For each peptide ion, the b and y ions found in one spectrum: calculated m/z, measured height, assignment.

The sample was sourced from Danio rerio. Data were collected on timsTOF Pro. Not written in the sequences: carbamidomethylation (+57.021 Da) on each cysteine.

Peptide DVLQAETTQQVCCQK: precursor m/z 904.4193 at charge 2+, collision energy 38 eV
275.17 65 y2
328.19 31 b3
435.20 33 y3
456.25 12 b4
527.28 42 b5
595.23 100 y4
656.33 44 b6
694.30 23 y5
757.37 12 b7
822.36 69 y6
950.42 27 y7
986.48 26 b9
1051.47 46 y8
1114.54 56 b10
1152.51 25 y9
1213.61 12 b11
1281.56 11 y10
1352.59 11 y11
1373.64 11 b12

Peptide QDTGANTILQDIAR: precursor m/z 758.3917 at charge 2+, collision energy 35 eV
244.09 43 b2
246.16 51 y2
345.14 100 b3
359.24 70 y3
402.16 31 b4
473.20 48 b5
474.27 95 y4
587.24 13 b6
602.33 16 y5
688.29 41 b7
715.41 54 y6
801.37 27 b8
828.49 52 y7
914.46 13 b9
929.54 55 y8
1043.58 42 y9
1171.64 13 y11
1272.69 11 y12

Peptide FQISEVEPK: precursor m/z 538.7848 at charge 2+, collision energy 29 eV
244.17 55 y2
276.13 31 b2
373.21 18 y3
389.22 8 b3
472.28 42 y4
476.25 4 b4
601.32 15 y5
688.35 100 y6
801.44 84 y7
833.40 9 b7
929.49 8 y8

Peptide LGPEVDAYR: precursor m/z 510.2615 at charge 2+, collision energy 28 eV
268.17 30 b3
338.18 17 y2
397.21 12 b4
409.22 39 y3
524.25 64 y4
623.31 75 y5
752.36 83 y6
849.41 11 y7
906.43 100 y8